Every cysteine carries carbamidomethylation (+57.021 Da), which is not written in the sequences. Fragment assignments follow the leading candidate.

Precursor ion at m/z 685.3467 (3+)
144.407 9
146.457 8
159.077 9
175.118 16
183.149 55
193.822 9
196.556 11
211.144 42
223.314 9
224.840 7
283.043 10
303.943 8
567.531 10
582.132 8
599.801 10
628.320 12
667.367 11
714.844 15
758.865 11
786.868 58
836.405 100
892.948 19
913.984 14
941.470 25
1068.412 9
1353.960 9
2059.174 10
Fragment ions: {"175.118": "y1 +R", "667.367": "y5", "599.801": "y10++", "714.844": "y12++ +TE", "786.868": "y14++ +GS", "836.405": "y15++ +V", "892.948": "y16++ +L", "941.470": "y17++ +P", "183.149": "internal PL-CO", "211.144": "internal PL"}
Peptide matches:
* TAPLVGSTELSTDDRAHQR (confidence 0.90)
Modified residues: none
Theoretical neutral mass: 2053.0188 Da
Intensity explained: 68%
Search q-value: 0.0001
Protein: SEC24 homolog D, COPII coat complex component (SEC24D, A0A671YUA6)
Neutral mass: 2053.018 Da
Order not fixed by the main ion series: T1-A2, G6-S7, T8-E9, L10-D14, R15-Q18

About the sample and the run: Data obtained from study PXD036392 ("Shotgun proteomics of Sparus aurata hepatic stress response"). organism=Sparus aurata. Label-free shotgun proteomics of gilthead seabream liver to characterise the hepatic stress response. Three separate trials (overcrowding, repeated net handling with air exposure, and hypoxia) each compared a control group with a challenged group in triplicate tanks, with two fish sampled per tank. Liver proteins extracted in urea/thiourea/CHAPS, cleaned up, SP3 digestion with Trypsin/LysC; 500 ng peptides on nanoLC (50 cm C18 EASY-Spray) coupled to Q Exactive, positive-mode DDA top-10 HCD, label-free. The sample: material: liver; trial: overcrowding; time: 54 days. The protease here was trypsin. The mass spectrometer used for acquisition was Q Exactive.